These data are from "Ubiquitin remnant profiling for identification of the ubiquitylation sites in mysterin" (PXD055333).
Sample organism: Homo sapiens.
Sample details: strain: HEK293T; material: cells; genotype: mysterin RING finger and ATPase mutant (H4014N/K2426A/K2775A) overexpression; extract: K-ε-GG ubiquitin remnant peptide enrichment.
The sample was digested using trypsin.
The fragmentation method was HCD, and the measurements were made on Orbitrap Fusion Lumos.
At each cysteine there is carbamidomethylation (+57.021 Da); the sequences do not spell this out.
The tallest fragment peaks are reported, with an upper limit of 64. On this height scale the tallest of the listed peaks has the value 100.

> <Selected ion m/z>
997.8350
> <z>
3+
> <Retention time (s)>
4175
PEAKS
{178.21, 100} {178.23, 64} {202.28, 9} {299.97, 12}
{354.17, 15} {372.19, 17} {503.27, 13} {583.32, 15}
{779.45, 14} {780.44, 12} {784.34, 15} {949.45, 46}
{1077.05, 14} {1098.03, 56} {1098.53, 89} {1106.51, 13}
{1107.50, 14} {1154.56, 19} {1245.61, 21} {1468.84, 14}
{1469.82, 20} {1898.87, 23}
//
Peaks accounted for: 354.17 (b2-H2O+) | 372.19 (b2+) | 503.27 (y4+) | 779.45 (b6-H2O+) | 780.44 (b6-NH3+) | 949.45 (y17++) | 1098.03 (y20++) | 1098.53 (y20++ isotope) | 1106.51 (y10+) | 1154.56 (y21++) | 1245.61 (y23-NH3++)
Match: EK(gg)IQALPTVPVTEEHVGSGLECPVCK 60%